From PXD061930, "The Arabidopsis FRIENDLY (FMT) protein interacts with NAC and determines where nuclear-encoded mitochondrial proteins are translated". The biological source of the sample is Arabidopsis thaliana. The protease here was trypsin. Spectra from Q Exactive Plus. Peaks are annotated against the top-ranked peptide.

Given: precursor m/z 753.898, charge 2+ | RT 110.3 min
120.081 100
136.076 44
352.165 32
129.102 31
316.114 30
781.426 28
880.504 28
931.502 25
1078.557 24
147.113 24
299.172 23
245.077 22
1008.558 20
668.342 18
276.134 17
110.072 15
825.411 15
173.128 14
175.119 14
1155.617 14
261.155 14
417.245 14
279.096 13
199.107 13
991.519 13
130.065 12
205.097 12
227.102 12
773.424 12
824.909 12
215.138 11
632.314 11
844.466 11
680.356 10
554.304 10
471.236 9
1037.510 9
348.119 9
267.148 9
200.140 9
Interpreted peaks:
ion	m/z
Imm-F	120.081
b3	352.165
y1-H2O	129.102
y7	781.426
y8	880.504
y1	147.113
y9	1008.558
y6	668.342
int(FQ)	276.134
Imm-H	110.072
y10	1155.617
y2	261.155
y4	417.245
b2	205.097
y12 2+	680.356
y5	554.304
Proposed peptide: FGFFQVINHGVNK
ID confidence: high
Not ruled out: nothing close
Mods: none | Formula: C72H103N19O17 | Matched intensity: 51% | Bond coverage: 11 of 12 | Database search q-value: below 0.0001 | Neutral mass: 1505.781 Da | Order not shown by the fragments: G10-V11